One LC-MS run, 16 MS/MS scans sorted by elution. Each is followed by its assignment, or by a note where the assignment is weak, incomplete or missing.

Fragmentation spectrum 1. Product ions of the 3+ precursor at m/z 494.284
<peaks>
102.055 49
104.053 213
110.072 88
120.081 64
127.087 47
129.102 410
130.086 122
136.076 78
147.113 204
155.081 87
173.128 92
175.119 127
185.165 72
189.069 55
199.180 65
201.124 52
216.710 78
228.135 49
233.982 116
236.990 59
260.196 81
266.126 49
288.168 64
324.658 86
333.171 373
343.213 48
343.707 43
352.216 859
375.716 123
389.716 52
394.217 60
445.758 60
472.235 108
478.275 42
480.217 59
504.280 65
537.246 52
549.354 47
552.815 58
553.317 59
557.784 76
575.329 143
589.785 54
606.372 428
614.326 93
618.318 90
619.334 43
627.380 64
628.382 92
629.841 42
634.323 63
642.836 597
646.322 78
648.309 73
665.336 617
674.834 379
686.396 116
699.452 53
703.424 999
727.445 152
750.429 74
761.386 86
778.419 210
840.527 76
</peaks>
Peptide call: KGHAVGDIPGVRFK (prob. 0.90)
Modified residues: none
Cleavages seen: 6 of 13
From protein: Small ribosomal subunit protein uS12 (Rps23, P62267)
Protein positions: 108-121
Taxon: Mus musculus
Assigned peaks:
y1	147.11
y4	549.35
y5	606.37
y6	703.42
y6^2	352.22
b4	394.22
b7	665.34
b7^2	333.17
b8	778.42
b8^2	389.72
y1-H2O	129.10
y1-NH3	130.09
y6-NH3	686.40
b7-NH3	648.31
b7-NH3^2	324.66
b8-NH3	761.39
a8	750.43
int PG-CO	127.09
int PG	155.08
int AVG	228.14
int GHA	266.13
immonium H	110.07
immonium F	120.08

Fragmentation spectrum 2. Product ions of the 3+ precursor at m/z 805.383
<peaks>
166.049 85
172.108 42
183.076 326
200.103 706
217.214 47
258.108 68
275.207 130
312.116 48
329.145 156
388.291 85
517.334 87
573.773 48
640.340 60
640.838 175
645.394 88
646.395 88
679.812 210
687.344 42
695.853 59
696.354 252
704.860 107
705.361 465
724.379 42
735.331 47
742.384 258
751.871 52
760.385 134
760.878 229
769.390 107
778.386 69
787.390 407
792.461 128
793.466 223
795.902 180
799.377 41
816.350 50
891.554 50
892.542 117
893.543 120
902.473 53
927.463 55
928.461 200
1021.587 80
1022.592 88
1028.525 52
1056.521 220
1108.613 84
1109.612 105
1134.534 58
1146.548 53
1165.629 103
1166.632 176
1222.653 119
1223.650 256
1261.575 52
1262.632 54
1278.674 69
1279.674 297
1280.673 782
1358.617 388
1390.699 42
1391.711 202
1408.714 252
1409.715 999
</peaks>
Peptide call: RLQQDTWQPDEDDANRLGEK (prob. 0.90)
Modified residues: none
Cleavages seen: 6 of 19
From protein: General transcription factor II-I repeat domain-containing protein 1 (Gtf2ird1, Q9JI57)
Protein positions: 792-811
Taxon: Mus musculus
Assigned peaks:
y8	902.47
y10	1146.55
y10^2	573.77
y11	1261.58
y12	1358.62
y12^2	679.81
b6	742.38
b7	928.46
b8	1056.52
y13-NH3^2	735.33
b6-H2O	724.38
a8	1028.53
parent-H2O^3	799.38

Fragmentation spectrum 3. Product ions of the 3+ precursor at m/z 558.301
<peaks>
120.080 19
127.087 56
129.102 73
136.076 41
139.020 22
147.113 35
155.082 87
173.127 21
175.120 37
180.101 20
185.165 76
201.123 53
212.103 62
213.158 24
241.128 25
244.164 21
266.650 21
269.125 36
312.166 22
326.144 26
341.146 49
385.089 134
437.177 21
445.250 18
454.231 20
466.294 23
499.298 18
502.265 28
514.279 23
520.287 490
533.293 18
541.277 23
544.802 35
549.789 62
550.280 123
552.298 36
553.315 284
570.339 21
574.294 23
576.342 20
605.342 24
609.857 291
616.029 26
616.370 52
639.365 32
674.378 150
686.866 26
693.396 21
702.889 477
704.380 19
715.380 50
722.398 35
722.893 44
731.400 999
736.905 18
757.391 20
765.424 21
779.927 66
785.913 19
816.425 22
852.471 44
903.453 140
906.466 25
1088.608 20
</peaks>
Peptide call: GGPGGELPRGPQAGLGPR (prob. 0.99)
Modified residues: none
Cleavages seen: 10 of 17
From protein: Eukaryotic translation initiation factor 4, gamma 1 (Eif4g1, E9PVC5)
Protein positions: 683-700
Taxon: Mus musculus
Assigned peaks:
y1	175.12
y5	499.30
y6	570.34
y9	852.47
y11^2	553.32
y12^2	609.86
y13^2	674.38
y14^2	702.89
y15^2	731.40
y16^2	779.93
y16^3	520.29
b3	212.10
b4	269.13
b5	326.14
y3-NH3	312.17
y11-NH3^2	544.80
y15-H2O^2	722.40
y15-NH3^2	722.89
b6-H2O	437.18
a4	241.13
parent-H2O^3	552.30
int GP-CO	127.09
int GP	155.08
int PGGE	341.15
int PGGEL	454.23

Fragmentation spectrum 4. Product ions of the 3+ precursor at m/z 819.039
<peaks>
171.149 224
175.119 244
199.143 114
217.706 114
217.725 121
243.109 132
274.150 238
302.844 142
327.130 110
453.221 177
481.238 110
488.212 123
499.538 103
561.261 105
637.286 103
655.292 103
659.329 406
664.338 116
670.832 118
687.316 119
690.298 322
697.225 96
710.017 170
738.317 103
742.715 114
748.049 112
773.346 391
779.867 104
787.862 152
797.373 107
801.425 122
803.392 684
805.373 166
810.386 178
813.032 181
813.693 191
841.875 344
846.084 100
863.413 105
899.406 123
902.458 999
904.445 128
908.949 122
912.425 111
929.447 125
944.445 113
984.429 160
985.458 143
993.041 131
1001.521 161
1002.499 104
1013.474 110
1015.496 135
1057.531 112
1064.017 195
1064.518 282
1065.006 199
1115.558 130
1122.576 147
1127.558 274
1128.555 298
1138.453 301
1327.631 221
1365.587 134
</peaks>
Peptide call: SREDAVDYSDINEVAEDESRR (prob. 0.90)
Modified residues: none
Cleavages seen: 8 of 20
From protein: Transcription initiation factor TFIID subunit 1 (Taf1, Q80UV9)
Protein positions: 103-123
Taxon: Mus musculus
Assigned peaks:
y1	175.12
y4^2	274.15
y8^2	481.24
y11^2	659.33
y14^2	841.88
y15^2	899.41
b4	488.21
b7	773.35
b10	1138.45
b12	1365.59
y8-NH3	944.45
parent-H2O^3	813.03
Further peaks fit a co-eluting peptide: VVNQGTGKDLDPNNVVIEQEER (3+, m/z 818.41): b2 199.14, y4 561.26, y6 803.39, y7 902.46, y8 1001.52

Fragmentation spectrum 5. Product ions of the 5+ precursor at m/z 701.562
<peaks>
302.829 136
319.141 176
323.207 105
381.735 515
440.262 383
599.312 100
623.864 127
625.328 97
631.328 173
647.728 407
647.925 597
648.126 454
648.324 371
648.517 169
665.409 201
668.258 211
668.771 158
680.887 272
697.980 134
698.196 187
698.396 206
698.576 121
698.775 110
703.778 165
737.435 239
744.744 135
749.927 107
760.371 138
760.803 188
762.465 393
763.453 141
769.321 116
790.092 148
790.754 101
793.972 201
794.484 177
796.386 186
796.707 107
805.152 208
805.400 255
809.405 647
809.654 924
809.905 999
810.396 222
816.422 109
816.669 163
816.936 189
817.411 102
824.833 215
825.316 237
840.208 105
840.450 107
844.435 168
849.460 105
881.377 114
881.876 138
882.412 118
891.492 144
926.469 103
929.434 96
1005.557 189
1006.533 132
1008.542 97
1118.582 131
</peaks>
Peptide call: VGIPQEHVDHDDFDANQLLNKINEPPKPAPR (prob. 0.90)
Modified residues: none
Cleavages seen: 10 of 30
From protein: Disabled homolog 2 (Dab2, P98078)
Protein positions: 688-718
Taxon: Mus musculus
Assigned peaks:
y4	440.26
y6	665.41
y7	762.47
y7^2	381.74
y8	891.49
y9	1005.56
y11^2	623.86
y12^2	680.89
y13^2	737.44
y14^2	793.97
y28^5	647.73
y28^5 iso1	647.93
y28^5 iso2	648.13
y28^5 iso3	648.32

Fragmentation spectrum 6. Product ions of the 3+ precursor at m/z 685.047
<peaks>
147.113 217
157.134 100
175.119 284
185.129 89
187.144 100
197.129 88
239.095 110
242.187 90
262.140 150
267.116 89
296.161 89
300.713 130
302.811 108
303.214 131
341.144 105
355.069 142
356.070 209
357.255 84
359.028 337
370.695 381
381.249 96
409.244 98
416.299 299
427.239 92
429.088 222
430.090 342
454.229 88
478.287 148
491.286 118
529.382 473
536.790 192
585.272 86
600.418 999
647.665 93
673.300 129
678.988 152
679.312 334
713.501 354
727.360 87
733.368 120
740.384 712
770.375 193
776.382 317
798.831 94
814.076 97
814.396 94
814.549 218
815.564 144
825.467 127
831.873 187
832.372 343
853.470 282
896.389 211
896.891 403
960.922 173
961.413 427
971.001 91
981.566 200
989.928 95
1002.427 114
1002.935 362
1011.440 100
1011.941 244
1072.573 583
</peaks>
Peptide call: RIAHFDLKPENIMLLDK (prob. 0.90)
Modified residues: none
Cleavages seen: 6 of 16
From protein: Death-associated protein kinase 3 (Dapk3, O54784)
Protein positions: 134-150
Taxon: Mus musculus
Assigned peaks:
y1	147.11
y2	262.14
y9	1072.57
y9^2	536.79
b4	478.29
b6	740.38
b6^2	370.70
b7	853.47
b7^2	427.24
b8	981.57
b8^2	491.29
int PEN	341.14
int PENI	454.23
int PENIM	585.27

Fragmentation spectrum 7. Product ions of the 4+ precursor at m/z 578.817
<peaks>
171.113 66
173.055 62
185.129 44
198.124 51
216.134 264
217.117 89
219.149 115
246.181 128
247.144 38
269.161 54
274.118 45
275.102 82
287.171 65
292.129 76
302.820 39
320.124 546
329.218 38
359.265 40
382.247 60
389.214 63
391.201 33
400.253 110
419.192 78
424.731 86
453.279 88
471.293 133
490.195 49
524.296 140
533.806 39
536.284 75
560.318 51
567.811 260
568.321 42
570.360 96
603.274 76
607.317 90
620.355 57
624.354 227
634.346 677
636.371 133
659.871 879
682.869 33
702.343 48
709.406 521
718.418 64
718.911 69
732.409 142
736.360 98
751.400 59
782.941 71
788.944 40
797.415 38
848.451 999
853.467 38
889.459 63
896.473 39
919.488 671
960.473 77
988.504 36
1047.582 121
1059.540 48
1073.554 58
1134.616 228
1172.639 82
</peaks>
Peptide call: GGAVRDRLLQSNPVLEAFGNAK (prob. 0.90)
Modified residues: none
Cleavages seen: 8 of 21
From protein: Unconventional myosin-Ic (Myo1c, Q9WTI7)
Protein positions: 167-188
Taxon: Mus musculus
Assigned peaks:
y4	389.21
y5	536.28
y6	607.32
y7	736.36
b10^2	533.81
b12^2	634.35
b13^2	682.87
b14^2	732.41
b15^2	788.94
b16^2	853.47
b11-H2O^2	568.32

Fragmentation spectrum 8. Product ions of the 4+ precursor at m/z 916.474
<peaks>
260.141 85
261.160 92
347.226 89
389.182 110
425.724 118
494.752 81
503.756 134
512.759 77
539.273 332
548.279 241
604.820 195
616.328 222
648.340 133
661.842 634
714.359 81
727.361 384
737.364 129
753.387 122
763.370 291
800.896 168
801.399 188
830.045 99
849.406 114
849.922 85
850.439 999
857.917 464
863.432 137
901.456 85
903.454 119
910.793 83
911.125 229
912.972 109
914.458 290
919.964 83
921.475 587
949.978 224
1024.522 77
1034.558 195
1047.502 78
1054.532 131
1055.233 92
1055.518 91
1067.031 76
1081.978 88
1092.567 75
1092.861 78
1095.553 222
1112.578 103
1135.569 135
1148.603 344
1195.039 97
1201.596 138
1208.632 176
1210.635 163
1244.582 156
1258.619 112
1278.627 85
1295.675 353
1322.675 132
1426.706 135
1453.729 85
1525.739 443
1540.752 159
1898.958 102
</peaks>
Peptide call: MKEIAEAYLGHPVTNAVITVPAYFNDSQRQATK (prob. 0.90)
Modified residues: none
Cleavages seen: 11 of 32
Assigned peaks:
y9	1047.50
y13	1525.74
y13^2	763.37
y16^2	919.96
y20^2	1112.58
y22^2	1210.64
y29^3	1054.53
b2	260.14
b3	389.18
b14	1540.75
b16^2	863.43
b17^2	912.97
b25^3	910.79
b12-H2O	1322.68
b12-H2O^2	661.84
b25^3 iso1	911.13
Further peaks fit a co-eluting peptide: NRHSLEISSALNMFNIAPHGPDISK (3+, m/z 916.81): y3 347.23, y6 616.33, b6 737.36, y7 753.39, y8 850.44, y9 921.48, y10 1034.56, b10 1095.55, y11 1148.60, b11 1208.63, y12 1295.68, y13 1426.71

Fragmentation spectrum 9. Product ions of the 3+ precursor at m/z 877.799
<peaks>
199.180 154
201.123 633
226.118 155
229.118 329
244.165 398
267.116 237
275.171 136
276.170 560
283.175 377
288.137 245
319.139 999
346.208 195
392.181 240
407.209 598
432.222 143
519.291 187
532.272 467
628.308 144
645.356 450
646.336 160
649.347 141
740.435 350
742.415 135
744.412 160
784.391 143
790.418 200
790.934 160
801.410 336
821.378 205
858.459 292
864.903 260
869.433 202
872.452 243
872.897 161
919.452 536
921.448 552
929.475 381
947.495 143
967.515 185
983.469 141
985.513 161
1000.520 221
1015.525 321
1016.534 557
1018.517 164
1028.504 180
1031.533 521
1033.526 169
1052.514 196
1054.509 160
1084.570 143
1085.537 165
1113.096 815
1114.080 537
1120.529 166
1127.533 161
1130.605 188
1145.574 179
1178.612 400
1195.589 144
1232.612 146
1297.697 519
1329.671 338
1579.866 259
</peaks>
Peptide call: FKMPSFGVSAPGKPSLEASLEVGAPK (prob. 0.90)
Modified residues: none
Cleavages seen: 8 of 25
From protein: AHNAK nucleoprotein 2 (Ahnak2, A0A7N9VR94)
Taxon: Mus musculus
Assigned peaks:
y2	244.17
y10	1000.52
y13	1297.70
y13^2	649.35
y16	1579.87
y23^2	1113.10
y24^2	1178.61
b2	276.17
b3	407.21
b10	1052.51
b20^2	1016.53
b22^2	1130.61
b17-NH3^2	872.45
int APG	226.12
int PGK	283.18

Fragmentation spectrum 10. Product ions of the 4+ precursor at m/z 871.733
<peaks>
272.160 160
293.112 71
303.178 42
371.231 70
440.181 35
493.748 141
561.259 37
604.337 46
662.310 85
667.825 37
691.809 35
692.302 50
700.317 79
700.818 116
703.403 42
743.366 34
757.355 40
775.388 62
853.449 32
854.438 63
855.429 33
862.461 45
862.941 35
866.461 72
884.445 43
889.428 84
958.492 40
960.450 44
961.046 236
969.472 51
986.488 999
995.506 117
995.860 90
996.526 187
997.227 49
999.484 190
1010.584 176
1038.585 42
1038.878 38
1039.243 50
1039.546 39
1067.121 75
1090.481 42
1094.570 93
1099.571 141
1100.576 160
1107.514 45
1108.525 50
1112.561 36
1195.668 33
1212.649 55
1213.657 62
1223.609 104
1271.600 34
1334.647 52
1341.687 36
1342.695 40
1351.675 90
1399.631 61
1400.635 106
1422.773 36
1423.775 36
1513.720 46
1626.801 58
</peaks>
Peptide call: SALVKPVTINVGRAGAASLDVIQEVEYVKEEAK (prob. 0.90)
Modified residues: none
Cleavages seen: 13 of 32
From protein: Probable ATP-dependent RNA helicase DDX41 (Ddx41, Q91VN6)
Protein positions: 388-420
Taxon: Mus musculus
Assigned peaks:
y5	604.34
y6	703.40
y7	866.46
y8	995.51
y9	1094.57
y10	1223.61
y11	1351.68
y19^2	1039.55
y28^3	995.86
y29^3	1038.59
b3	272.16
b4	371.23
b20^2	961.05
b21^2	1010.58
b22^2	1067.12
b24^2	1195.67
y11-NH3	1334.65
y11-NH3^2	667.83

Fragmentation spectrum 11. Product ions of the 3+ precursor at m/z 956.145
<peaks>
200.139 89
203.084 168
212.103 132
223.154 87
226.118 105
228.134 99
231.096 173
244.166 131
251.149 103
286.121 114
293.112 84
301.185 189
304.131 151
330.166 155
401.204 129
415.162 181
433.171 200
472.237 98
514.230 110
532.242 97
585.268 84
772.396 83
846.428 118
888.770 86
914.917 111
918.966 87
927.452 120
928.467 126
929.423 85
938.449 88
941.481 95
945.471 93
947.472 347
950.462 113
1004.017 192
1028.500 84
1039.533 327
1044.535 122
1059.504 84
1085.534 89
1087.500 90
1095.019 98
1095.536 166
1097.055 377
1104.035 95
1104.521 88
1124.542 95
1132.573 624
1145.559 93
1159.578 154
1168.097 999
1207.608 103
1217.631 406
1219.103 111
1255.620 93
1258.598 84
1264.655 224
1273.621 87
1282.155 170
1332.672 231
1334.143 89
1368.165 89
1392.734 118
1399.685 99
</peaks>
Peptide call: MATEVAADALGEEWKGYVVRISGGNDK (prob. 0.90)
Modified residues: none
Cleavages seen: 16 of 26
From protein: Small ribosomal subunit protein eS6 (Rps6, P62754)
Protein positions: 32-58
Taxon: Mus musculus
Assigned peaks:
y8	846.43
y12	1264.66
y13	1392.73
y16^2	918.97
y17^2	947.47
y18^2	1004.02
y19^2	1039.53
y20^2	1097.06
y21^2	1132.57
y22^2	1168.10
y24^2	1282.16
y25^2	1332.67
y26^2	1368.17
b2	203.08
b3	304.13
b4	433.17
b5	532.24
b21^2	1145.56
b23^2	1217.63
y9-NH3	928.47
y22-NH3^2	1159.58
y24-NH3^2	1273.62
b3-H2O	286.12
b4-H2O	415.16
b5-H2O	514.23
b6-H2O	585.27
parent-NH3^3	950.46
int TE	231.10
int TEV	330.17
int ATEV	401.20

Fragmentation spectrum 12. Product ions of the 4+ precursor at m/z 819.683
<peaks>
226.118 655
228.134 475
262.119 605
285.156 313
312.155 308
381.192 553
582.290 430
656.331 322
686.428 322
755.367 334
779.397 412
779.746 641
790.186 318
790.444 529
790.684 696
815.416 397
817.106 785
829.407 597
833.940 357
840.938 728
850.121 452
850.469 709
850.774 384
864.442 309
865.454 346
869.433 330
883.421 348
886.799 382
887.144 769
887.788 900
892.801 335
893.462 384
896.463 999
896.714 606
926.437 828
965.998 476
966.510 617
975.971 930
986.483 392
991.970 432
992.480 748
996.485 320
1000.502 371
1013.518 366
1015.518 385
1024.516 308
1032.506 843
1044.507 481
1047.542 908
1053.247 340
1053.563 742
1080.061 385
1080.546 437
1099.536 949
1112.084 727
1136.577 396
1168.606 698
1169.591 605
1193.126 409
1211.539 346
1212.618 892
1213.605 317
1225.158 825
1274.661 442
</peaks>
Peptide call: ESIGNVQVLLEYHIAYLKEVEQLRM(+15.99)ER (prob. 0.90)
Modified residues: oxidation on M25
Cleavages seen: 9 of 26
From protein: RNA-binding protein FXR1 (Fxr1, Q61584)
Protein positions: 342-368
Taxon: Mus musculus
Assigned peaks:
y13^2	840.94
y15^2	966.00
y16^2	1047.54
y17^2	1112.08
y18^2	1168.61
y18^3	779.40
y19^2	1225.16
y19^3	817.11
y20^2	1274.66
y20^3	850.12
y21^3	892.80
b15^2	833.94
y17-CH4SO^2	1080.06
b3-H2O	312.16
b6-H2O	582.29
parent-NH3^4	815.42
int IGN	285.16

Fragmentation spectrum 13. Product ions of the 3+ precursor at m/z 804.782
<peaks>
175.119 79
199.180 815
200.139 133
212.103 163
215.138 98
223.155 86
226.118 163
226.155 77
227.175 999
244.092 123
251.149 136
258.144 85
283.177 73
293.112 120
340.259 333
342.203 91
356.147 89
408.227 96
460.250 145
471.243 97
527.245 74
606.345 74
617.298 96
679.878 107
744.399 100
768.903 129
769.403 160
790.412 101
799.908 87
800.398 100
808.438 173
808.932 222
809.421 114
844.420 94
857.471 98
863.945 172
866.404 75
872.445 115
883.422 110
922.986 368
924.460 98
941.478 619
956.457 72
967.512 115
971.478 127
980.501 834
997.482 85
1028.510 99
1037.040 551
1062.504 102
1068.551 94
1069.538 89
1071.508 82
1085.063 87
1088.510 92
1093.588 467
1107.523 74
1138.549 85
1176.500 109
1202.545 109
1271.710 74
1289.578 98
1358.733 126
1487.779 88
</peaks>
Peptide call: LLLLDTQQESGMLLRQLANQK (prob. 0.90)
Modified residues: none
Cleavages seen: 9 of 20
From protein: Pre-rRNA-processing protein TSR1 homolog (Tsr1, Q5SWD9)
Protein positions: 220-240
Taxon: Mus musculus
Assigned peaks:
y4	460.25
y11	1271.71
y12	1358.73
y12^2	679.88
y13	1487.78
y13^2	744.40
y14^2	808.44
y16^2	922.99
y17^2	980.50
y18^2	1037.04
y19^2	1093.59
b2	227.18
b3	340.26
y2-NH3	258.14
y14-NH3^2	799.91
y15-NH3^2	863.95
y17-H2O^2	971.48
y18-NH3^2	1028.51
y19-NH3^2	1085.06
a2	199.18
int LLD	342.20

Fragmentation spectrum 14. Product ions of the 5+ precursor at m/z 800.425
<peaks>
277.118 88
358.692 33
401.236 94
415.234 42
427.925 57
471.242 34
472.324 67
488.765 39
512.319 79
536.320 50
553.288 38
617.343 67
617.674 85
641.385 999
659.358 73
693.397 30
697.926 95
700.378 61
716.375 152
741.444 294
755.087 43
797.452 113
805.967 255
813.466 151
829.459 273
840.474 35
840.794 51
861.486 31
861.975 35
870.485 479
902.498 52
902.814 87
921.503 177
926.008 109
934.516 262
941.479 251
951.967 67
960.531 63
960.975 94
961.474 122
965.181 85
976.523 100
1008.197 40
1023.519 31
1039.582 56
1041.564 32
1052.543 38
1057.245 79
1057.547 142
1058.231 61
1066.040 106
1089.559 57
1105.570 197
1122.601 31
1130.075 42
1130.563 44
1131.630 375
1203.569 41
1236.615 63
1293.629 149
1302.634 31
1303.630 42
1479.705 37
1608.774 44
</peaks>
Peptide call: RELLM(+15.99)GIFEMGWEKPSPIQEESIPIALSGRDILAR (prob. 0.99)
Modified residues: oxidation on M5
Cleavages seen: 20 of 34
From protein: Probable ATP-dependent RNA helicase DDX6 (Ddx6, P54823)
Protein positions: 105-139
Taxon: Mus musculus
Assigned peaks:
y4	472.32
y10^2	536.32
y12^2	641.39
y12^3	427.93
y13^2	697.93
y14^2	741.44
y15^2	805.97
y16^2	870.49
y17^2	934.52
y19^2	1039.58
y19^3	693.40
y21^2	1131.63
y22^3	797.45
y23^3	840.47
y24^3	902.50
y25^3	921.50
y26^3	965.18
y27^3	1008.20
b4	512.32
b5	659.36
b6	716.38
b6^2	358.69
b7	829.46
b7^2	415.23
b8	976.52
b8^2	488.77
b9	1105.57
b9^2	553.29
b10	1236.62
b11	1293.63
b12	1479.71
b13	1608.77
b16^2	960.98
b18^2	1066.04
b19^2	1130.08
b22^2	1302.63
y16-H2O^2	861.49
y16-NH3^2	861.98
y17-NH3^2	926.01
b16-H2O^2	951.97
int FE	277.12
b16^2 iso1	961.47

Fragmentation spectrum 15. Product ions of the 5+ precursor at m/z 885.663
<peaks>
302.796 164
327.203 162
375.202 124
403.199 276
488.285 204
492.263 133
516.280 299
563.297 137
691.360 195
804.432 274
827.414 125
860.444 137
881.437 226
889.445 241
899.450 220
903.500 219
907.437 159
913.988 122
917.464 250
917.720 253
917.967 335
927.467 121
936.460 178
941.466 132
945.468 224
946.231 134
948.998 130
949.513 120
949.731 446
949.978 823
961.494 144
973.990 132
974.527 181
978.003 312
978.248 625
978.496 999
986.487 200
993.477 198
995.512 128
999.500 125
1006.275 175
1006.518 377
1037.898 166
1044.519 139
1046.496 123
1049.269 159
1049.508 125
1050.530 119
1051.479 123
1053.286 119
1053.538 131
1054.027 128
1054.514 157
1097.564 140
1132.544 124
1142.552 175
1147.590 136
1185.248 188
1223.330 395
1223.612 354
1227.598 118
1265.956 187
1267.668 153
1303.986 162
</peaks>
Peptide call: ITGMLLEIDNSELLHMLESPESLRSKVDEAVAVLQAHHAK (prob. 0.60) or another sequence or form (prob. 0.40)
Assigned peaks:
y4	492.26
y5	563.30
y6	691.36
y7	804.43
y8	903.50
y9	974.53
y26^3	961.49
y32^3	1185.25
y34^3	1265.96
b4	403.20
b5	516.28
a4	375.20
a5	488.29

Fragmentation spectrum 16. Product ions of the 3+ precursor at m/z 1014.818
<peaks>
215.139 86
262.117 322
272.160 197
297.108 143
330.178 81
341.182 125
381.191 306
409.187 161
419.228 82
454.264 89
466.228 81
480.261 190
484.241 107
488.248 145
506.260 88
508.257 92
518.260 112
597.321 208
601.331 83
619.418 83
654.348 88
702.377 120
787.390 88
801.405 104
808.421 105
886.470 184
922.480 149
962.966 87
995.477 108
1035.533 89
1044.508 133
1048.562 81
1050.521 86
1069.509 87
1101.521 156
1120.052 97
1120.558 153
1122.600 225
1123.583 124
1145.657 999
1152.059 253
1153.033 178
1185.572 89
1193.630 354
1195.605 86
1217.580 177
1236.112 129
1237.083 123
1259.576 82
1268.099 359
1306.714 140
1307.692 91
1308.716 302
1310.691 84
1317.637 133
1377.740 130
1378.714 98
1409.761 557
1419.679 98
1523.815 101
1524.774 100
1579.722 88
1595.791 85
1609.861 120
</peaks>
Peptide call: GFGFVTMTNYEEAAM(+15.99)AIASLNGYRLGDK (prob. 0.99)
Modified residues: oxidation on M15
Cleavages seen: 17 of 27
From protein: ELAV-like protein 1 (Elavl1, P70372)
Protein positions: 286-313
Taxon: Mus musculus
Assigned peaks:
y7	808.42
y8	922.48
y10	1122.60
y11	1193.63
y11^2	597.32
y12	1306.71
y13	1377.74
y14	1524.77
y15	1595.79
y18^2	962.97
y19^2	1044.51
y20^2	1101.52
y21^2	1152.06
y22^2	1217.58
y23^2	1268.10
y24^2	1317.64
y26^2	1419.68
b3	262.12
b4	409.19
b5	508.26
y21-CH4SO^2	1120.05
y22-CH4SO^2	1185.57
y23-NH3^2	1259.58
a4	381.19
a5	480.26
y21-CH4SO^2 iso1	1120.56
Further peaks fit a co-eluting peptide: SAIFSITYPSQDVFLVIK (2+, m/z 1014.55): b3 272.16, b4 419.23, b5 506.26, y5 619.42, y10 1145.66, b11 1195.61, y11 1308.72, y12 1409.76

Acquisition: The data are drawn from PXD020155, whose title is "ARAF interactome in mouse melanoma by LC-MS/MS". The origin of the sample is Mus musculus. Sample details: strain: NRAS-mutated mouse melanoma cells; material: cultured melanoma cells; medium: HAM F-12 with 10% fetal bovine serum; extract: anti-ARAF immunoprecipitation, on-bead tryptic digest. Proteolytic enzyme: trypsin. Fragmentation: HCD; instrument: Q Exactive HF-X.